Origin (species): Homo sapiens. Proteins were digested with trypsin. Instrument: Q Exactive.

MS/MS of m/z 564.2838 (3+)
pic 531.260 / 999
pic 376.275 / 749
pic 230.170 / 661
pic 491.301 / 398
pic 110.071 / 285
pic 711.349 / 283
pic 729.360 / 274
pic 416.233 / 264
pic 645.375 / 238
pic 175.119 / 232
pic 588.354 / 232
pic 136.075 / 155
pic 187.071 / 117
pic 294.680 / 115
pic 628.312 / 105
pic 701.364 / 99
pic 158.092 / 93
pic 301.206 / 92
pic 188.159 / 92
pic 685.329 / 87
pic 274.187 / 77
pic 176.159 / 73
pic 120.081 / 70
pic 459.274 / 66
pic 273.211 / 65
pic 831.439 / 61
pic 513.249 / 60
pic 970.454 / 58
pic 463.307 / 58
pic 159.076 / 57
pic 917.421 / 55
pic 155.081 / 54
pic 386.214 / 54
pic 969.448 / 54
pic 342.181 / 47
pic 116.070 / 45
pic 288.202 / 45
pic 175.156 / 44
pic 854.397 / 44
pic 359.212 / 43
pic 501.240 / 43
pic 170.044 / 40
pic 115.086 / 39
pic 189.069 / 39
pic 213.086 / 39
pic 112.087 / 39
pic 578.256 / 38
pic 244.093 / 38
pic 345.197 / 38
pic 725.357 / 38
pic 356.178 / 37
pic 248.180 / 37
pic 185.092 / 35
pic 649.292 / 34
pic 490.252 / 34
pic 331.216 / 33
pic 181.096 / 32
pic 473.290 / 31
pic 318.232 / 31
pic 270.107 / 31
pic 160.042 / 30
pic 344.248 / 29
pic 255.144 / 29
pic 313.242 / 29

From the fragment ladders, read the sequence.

At charge 3+, a precursor m/z of 564.2838 gives a neutral mass of 1689.830 Da.

Take water plus a proton (19.018) as the start and read the y series from the C-terminus:
y1 376.275: +357.257 = K(+229.16)
y2 491.301: +115.026 = D
y3 588.354: +97.053 = P
y4 645.375: +57.021 = G
y? 831.439: +186.064 = tentatively W, or A + D, or E + G, order unknown
The whole peptide (MH+) lies 859.40 above the last y ion, matching a gap, left open

b series, reading in from the N-terminus, initial value a proton (1.007):
b1 301.206: +300.199 = A with the terminal +229.16
b2 416.233: +115.027 = D
b3 531.260: +115.027 = D
b4 628.312: +97.052 = P
b5 729.360: +101.048 = T
b7 917.421: +188.061 = tentatively G + M, or S + T, order unknown

Across the two ladders, b 729.360 to the complement of y 831.439: 131.05 = M
Across the two ladders, b 917.421 to the complement of y 831.439: 57.02 = G
Across the two ladders, b 917.421 to the complement of y 645.375: 129.05 = E

The peptide [TMT6plex]-ADDPTMGEGPDK[TMT6plex] is the match, with a theoretical mass of 1689.829 Da.

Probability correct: 0.99
Interpreted peaks:
internal GP: 155.081
internal GE-CO: 159.076
internal DP-CO: 185.092
internal GE: 187.071
internal MG: 189.069
internal DP: 213.086
tag ion: 230.170
internal GEG: 244.093
internal GPD: 270.107
a1: 273.211
y3++: 294.680
b1: 301.206
y1: 376.275
b2: 416.233
y2-H2O: 473.290
y2: 491.301
b3-H2O: 513.249
b3: 531.260
y3: 588.354
b4: 628.312
y4: 645.375
a5: 701.364
b5-H2O: 711.349
b5: 729.360
y6: 831.439
b7: 917.421